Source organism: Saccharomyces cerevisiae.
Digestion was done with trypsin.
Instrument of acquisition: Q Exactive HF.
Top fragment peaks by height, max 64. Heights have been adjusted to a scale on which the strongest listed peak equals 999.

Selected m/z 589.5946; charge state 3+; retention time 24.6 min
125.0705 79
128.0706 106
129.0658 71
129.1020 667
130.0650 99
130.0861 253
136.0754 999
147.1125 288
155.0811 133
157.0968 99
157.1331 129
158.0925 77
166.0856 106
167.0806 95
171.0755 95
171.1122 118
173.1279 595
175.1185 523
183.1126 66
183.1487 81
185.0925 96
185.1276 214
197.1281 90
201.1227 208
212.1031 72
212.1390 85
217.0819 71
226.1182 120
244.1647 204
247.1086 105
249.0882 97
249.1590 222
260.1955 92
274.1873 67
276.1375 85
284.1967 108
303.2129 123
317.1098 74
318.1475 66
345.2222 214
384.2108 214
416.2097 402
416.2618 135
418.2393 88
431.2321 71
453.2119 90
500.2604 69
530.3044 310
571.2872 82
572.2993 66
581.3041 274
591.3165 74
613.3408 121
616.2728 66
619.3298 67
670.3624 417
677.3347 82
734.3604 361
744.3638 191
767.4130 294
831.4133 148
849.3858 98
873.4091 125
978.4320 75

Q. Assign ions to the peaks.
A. y1+ 147.1125; y2+ 303.2129; y3+ 418.2393; y4+ 581.3041; y5+ 744.3638; y6+ 873.4091; b2+ 276.1375; y1-H2O+ 129.1020; y1-NH3+ 130.0861; b2-CH4SO+ 212.1390; imm. Y 136.0754

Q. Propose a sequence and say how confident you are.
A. {"M[Oxidation]KTWDTDEYYDRK": 0.99}

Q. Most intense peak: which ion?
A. At m/z 136.0754 the ion is imm. Y, which denotes the immonium ion of tyrosine.